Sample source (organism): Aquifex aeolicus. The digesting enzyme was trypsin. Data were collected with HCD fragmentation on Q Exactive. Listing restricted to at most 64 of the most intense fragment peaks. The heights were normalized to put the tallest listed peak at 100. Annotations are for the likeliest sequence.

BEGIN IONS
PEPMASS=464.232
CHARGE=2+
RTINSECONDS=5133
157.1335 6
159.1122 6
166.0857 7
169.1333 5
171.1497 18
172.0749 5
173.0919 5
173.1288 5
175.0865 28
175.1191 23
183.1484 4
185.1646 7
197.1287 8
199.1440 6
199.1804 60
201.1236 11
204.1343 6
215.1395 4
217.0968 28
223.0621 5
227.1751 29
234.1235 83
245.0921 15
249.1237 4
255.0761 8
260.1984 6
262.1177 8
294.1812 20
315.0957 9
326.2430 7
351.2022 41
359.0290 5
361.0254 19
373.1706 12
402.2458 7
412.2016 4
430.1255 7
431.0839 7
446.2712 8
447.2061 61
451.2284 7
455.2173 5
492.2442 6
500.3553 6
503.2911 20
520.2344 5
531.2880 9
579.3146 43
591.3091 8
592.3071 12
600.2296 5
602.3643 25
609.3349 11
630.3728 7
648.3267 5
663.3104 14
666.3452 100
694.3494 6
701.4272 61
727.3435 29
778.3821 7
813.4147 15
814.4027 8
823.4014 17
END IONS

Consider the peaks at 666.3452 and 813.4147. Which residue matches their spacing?
The step is 147.0695; phenylalanine (F) has residue mass 147.0684 and matches it.

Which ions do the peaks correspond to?
234.1235 -> a2; 245.0921 -> b2-17; 262.1177 -> b2; 294.1812 -> y2; 351.2022 -> y3; 373.1706 -> int. SDLG; 579.3146 -> y5; 666.3452 -> y6; 813.4147 -> y7

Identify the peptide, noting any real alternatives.
NFSDLGFK
Estimated confidence: 99%
Could also be: n/a

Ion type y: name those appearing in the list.
y2, y3, y5, y6 and y7.